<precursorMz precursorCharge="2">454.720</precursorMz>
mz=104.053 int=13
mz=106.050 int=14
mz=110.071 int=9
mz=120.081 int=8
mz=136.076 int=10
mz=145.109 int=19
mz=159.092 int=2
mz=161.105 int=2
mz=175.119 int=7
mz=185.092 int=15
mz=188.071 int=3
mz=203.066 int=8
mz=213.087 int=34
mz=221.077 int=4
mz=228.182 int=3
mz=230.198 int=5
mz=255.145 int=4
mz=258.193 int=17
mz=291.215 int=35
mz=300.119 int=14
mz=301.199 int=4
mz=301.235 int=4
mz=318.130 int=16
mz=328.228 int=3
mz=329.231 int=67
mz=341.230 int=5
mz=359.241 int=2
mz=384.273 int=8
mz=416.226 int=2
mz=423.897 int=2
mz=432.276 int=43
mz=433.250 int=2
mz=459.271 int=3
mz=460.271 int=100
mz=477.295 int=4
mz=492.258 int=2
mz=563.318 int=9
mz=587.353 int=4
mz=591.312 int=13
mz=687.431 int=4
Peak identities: y1 (106.050) | y2 (221.077) | y3 (318.130) | b1 (258.193) | b2 (329.231) | b3 (460.271) | b4 (591.312) | y2-H2O (203.066) | y3-H2O (300.119) | a1 (230.198) | a2 (301.235) | a3 (432.276) | a4 (563.318) | internal PD-CO (185.092) | internal PD (213.087) | imm. M (104.053) | whole tag (145.109)
Possible identities: {"(+144.10)-LAMMPDS": "99%"}
Modified residues: an iTRAQ 4-plex tag on the N-terminus; Molecular formula: C35[13C]3H65N8[15N]O12S2; Measured neutral mass: 907.425 Da

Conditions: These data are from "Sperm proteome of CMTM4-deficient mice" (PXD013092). Material from Mus musculus was analysed. Sample conditions: material: sperm; itraq mix: Cmtm4 knockout and wild type. Proteolytic enzyme: trypsin. Run on Q Exactive.